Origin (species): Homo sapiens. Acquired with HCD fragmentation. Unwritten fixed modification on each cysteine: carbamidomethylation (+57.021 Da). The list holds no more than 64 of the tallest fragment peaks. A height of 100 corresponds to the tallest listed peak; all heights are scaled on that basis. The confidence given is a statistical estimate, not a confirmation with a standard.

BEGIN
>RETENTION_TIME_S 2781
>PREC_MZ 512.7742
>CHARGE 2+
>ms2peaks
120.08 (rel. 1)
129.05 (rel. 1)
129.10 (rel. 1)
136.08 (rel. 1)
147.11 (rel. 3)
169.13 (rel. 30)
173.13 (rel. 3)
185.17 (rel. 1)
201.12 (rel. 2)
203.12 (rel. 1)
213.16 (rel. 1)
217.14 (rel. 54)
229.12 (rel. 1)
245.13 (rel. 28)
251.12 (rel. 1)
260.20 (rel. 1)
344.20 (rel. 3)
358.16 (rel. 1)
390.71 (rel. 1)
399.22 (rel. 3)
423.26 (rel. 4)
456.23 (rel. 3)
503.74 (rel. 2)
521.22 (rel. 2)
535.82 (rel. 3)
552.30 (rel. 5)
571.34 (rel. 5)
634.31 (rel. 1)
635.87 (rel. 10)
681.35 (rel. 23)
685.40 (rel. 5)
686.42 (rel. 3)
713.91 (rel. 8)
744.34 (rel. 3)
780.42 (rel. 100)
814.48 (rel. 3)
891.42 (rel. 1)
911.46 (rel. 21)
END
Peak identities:
- y1, 147.11
- y2, 260.20
- y3, 423.26
- y4, 552.30
- y5, 681.35
- y6, 780.42
- y6^2+, 390.71
- y7, 911.46
- y7^2+, 456.23
- b2, 245.13
- b3, 344.20
- y1-H2O, 129.10
- a2, 217.14
- int VE-CO, 201.12
- int VE, 229.12
- int VEE, 358.16
- int VEEY, 521.22
- Imm-Y, 136.08
Putative peptide: LMVEEYLK - 99%
Mods: none
Molecular formula: C47H77N9O14S
Matched intensity: 74%
Observed mass: 1023.534 Da
Stretches of unproven order: none